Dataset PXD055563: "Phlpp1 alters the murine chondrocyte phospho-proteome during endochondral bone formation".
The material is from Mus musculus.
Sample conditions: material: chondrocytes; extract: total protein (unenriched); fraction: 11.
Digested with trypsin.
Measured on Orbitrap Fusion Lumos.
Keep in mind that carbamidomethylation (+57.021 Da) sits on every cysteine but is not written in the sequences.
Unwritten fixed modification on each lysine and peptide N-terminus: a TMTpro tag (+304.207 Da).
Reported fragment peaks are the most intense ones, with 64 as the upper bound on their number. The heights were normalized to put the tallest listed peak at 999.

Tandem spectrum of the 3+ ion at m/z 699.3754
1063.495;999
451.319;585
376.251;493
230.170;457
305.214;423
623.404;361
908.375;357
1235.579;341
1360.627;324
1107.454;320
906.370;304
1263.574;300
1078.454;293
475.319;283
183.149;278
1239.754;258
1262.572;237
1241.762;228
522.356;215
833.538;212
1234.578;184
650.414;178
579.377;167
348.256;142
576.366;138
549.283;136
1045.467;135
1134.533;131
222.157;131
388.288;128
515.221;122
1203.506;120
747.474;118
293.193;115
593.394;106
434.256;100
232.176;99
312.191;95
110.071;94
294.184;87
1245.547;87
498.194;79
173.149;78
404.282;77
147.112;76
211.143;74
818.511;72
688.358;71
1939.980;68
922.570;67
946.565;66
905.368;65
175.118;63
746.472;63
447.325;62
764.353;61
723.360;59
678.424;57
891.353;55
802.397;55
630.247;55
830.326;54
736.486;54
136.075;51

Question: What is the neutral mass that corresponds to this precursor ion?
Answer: From (m/z − 1.00728) × 3 we get 2095.104 Da.

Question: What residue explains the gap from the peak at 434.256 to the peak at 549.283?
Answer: The difference is 115.027, which corresponds to aspartate (D), residue mass 115.027.

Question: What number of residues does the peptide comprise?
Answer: A total of 13 residues.

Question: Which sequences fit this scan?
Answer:
#1 EDRNEDAEPITAK, 99%

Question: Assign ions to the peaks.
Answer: 305.214 = intact tag | 312.191 = int PIT | 434.256 = b1 | 451.319 = y1 | 515.221 = int DRNE | 522.356 = y2 | 549.283 = b2 | 623.404 = y3 | 688.358 = b3-NH3 | 736.486 = y4 | 802.397 = b4-NH3 | 833.538 = y5 | 1063.495 = b6 | 1134.533 = b7 | 1235.579 = a8 | 1263.574 = b8 | 1360.627 = b9

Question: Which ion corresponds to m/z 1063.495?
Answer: The identity of the m/z 1063.495 peak is b6: the first 6 residues (EDRNED), charge 1+.

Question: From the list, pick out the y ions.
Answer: y1, y2, y3, y4 and y5.

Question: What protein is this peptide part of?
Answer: Protein enabled homolog (Enah, Q03173), residues 703 to 715.